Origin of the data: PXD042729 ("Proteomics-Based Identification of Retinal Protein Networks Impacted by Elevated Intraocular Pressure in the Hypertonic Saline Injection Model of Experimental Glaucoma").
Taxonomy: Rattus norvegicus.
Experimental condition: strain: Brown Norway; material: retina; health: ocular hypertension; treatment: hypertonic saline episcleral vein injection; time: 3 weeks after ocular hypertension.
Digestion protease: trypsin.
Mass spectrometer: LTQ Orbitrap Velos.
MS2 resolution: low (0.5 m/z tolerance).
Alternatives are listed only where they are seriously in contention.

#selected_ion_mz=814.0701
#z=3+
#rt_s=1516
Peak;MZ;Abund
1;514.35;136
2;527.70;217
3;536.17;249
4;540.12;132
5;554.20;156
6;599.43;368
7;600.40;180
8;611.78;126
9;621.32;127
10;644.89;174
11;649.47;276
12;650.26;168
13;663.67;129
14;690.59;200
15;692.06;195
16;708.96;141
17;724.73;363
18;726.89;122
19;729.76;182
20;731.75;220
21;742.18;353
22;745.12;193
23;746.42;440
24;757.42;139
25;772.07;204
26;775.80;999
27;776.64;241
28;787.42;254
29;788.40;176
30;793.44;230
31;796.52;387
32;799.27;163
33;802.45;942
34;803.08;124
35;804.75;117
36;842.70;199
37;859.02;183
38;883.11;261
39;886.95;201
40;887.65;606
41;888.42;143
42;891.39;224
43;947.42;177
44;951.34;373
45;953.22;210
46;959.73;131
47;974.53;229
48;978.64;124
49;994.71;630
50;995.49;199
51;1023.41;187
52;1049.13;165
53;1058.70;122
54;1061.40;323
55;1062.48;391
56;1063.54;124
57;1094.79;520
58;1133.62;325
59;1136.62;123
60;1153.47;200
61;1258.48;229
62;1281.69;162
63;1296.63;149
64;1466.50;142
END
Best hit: DHAESKGPESDLLSLDSNKIER
Confidence in the match: 0.99
Runners-up: none in contention
Modifications: none; Formula: C101H166N30O40; Precursor mass error: +0.3 ppm; Intensity explained: 31%; Backbone bonds with an ion: 11 of 21; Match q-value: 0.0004; Species: Rattus norvegicus
Fragment annotation:
- y6, 746.42
- y8, 974.53
- y9, 1061.40
- y16^2+, 886.95
- y18^2+, 994.71
- y20^2+, 1094.79
- y21^3+, 775.80
- b5, 540.12
- b11, 1153.47
- b13^2+, 690.59
- b14, 1466.50
- b17^2+, 891.39
- b21^2+, 1133.62
- b9 or y17^2+, 951.34